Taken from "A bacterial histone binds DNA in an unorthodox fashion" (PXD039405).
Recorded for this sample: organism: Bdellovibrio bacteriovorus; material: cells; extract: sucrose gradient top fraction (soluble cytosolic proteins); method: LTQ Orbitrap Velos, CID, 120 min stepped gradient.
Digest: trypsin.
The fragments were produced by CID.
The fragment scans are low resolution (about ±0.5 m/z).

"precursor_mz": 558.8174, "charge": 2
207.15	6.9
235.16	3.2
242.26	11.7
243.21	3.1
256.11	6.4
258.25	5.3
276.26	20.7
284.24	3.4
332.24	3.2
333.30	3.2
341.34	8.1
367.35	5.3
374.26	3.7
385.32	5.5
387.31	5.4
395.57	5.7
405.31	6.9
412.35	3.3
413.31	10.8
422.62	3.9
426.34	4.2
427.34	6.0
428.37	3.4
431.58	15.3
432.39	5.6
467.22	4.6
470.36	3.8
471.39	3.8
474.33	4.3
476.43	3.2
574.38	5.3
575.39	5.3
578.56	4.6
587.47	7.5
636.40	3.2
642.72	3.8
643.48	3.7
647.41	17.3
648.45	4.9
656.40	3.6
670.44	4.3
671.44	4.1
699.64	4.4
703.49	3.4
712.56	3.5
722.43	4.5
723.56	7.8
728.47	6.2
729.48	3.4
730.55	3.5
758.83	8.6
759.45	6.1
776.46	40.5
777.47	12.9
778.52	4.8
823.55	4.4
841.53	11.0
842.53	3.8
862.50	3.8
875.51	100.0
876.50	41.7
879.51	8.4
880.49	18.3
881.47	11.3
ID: IKVEELETR [almost certain, 99%]
Mods: none
Chemical formula: C48H85N13O17
Precursor error: +1.4 ppm
Matched intensity: 55%
Bonds covered: 5 of 8
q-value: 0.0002
Observed mass: 1115.620 Da
Matched peaks:
875.51  y7
876.50  y7 iso1
776.46  y6
276.26  y2
647.41  y5
777.47  y6 iso1
242.26  b2
841.53  b7
341.34  b3
405.31  y3
759.45  y6-NH3
387.31  y3-H2O
258.25  y2-H2O
648.45  y5 iso1
823.55  b7-H2O
470.36  b4
842.53  b7 iso1
712.56  b6